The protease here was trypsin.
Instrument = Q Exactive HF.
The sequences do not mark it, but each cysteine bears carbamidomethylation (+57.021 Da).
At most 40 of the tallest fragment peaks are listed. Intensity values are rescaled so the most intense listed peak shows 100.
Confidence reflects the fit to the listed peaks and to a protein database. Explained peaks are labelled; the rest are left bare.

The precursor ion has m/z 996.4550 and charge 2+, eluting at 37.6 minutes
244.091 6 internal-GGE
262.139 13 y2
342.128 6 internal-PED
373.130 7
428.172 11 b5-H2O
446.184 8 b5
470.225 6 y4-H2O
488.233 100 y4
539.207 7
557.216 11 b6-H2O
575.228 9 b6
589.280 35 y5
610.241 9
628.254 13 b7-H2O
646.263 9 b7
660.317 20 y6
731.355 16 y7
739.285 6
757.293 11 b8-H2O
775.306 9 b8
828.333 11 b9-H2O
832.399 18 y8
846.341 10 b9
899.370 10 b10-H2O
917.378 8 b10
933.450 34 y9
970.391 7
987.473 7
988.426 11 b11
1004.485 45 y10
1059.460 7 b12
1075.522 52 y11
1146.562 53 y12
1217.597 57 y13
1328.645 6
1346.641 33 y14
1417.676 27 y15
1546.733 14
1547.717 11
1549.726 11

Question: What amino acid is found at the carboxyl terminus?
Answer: Residue: lysine (K).

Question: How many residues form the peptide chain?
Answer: A total of 21 residues.

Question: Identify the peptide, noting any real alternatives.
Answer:
1. TTGGEEAEAAAATTAATPEDK [99%]

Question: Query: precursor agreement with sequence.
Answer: Theory gives m/z 996.4556; the error is then -0.6 ppm.

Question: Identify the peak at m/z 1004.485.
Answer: Ion y10 is the peak at m/z 1004.485: the last 10 residues (ATTAATPEDK), charge 1+.

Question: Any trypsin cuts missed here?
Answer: Count: 0.

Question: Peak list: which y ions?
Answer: y2, y4, y5, y6, y7, y8, y9, y10, y11, y12, y13, y14 and y15.